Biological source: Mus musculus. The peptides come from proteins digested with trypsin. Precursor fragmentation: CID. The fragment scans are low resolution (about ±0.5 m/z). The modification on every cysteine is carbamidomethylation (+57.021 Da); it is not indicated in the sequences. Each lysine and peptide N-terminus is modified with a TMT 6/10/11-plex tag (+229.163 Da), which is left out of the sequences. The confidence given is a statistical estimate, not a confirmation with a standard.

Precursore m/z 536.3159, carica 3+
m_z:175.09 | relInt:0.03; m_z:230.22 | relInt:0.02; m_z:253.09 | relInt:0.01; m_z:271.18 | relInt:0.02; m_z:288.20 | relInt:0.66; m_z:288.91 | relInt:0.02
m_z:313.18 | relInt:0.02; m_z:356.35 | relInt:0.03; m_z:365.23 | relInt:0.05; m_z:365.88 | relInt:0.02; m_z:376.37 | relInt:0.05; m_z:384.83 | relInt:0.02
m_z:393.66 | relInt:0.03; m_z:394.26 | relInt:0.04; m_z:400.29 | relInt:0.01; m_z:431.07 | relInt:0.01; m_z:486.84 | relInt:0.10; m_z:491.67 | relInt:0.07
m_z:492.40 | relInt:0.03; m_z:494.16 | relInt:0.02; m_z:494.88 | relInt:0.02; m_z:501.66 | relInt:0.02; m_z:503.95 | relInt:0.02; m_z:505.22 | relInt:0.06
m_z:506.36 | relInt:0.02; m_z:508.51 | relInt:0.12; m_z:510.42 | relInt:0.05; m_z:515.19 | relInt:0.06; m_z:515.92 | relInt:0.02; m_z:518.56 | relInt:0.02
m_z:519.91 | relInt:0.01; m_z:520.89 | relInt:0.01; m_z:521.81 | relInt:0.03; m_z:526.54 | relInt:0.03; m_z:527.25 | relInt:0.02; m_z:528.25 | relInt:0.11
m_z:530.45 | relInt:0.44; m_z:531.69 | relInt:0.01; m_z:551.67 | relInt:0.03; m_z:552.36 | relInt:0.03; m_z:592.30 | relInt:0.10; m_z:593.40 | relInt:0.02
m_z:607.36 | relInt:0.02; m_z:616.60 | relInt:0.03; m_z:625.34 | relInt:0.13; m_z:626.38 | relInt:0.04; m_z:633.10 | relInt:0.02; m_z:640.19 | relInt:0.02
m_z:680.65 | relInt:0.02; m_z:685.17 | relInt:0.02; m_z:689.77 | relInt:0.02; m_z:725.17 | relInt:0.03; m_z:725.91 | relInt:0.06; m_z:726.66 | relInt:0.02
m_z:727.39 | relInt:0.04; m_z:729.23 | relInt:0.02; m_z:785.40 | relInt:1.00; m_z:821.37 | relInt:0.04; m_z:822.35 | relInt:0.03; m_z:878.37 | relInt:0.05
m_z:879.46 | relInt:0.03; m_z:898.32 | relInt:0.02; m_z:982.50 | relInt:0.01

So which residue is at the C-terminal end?
Lysine (K)

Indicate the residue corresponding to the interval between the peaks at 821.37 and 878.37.
Subtraction gives 57.00, which matches the residue mass of glycine (G) (57.02).

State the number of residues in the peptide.
Residues: 11.

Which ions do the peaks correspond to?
{"y1": 376.37, "y5++": 393.66, "y7++": 491.67, "y2": 505.22, "y2 isotope": 506.36, "b8++": 508.51, "precursor-H2O+++": 530.45, "b9++": 551.67, "y3": 592.30, "y3 isotope": 593.40, "b4": 625.34, "b4 isotope": 626.38, "b6": 821.37, "b7": 878.37, "b7 isotope": 879.46}

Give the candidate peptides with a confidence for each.
1) LGPQPVGHSEK (0.99)

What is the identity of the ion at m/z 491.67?
m/z 491.67 = y7++; the last 7 residues (PVGHSEK), charge 2+.